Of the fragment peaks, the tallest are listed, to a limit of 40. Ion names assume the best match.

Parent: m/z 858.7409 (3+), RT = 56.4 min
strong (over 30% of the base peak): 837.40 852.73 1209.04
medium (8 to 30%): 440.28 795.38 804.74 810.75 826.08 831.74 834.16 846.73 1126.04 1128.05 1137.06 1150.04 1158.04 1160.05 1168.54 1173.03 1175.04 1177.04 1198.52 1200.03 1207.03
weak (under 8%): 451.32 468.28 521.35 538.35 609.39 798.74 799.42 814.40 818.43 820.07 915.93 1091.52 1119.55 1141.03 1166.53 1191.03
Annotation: {"y1": 451.32, "y2": 538.35, "y3": 609.39, "y4++": 521.35, "y9++": 915.93, "b1": 468.28, "b4-CH4SO": 795.38, "a1": 440.28, "parent-H3PO4+++": 826.08, "parent-CH4SO+++": 837.40, "parent-H2O+++": 852.73}
Candidate sequences:
1) [+304.2071]-YM[+15.9949]EDSTY[+79.9663]Y[+79.9663]K[+304.2071]ASK[+304.2071] (low, 50%)
2) [+304.2071]-YM[+15.9949]EDS[+79.9663]TY[+79.9663]YK[+304.2071]ASK[+304.2071] (very low, 10%)
3) [+304.2071]-YM[+15.9949]EDS[+79.9663]TYY[+79.9663]K[+304.2071]ASK[+304.2071] (very low, 10%)
4) [+304.2071]-YM[+15.9949]EDST[+79.9663]Y[+79.9663]YK[+304.2071]ASK[+304.2071] (very low, 10%)
These differ only in where the modification sits.
Observed mass: 2573.201 Da

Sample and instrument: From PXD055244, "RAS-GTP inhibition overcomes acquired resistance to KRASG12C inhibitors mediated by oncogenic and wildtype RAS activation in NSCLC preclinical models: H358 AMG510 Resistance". Sample organism: Homo sapiens. Conditions of this sample: strain: NCI-H358; material: cells; mixed: parental and AMG510-resistant cells, untreated or AMG510-treated, 3 replicates each. Peptides were produced with trypsin as the protease. Instrument of acquisition: Q Exactive.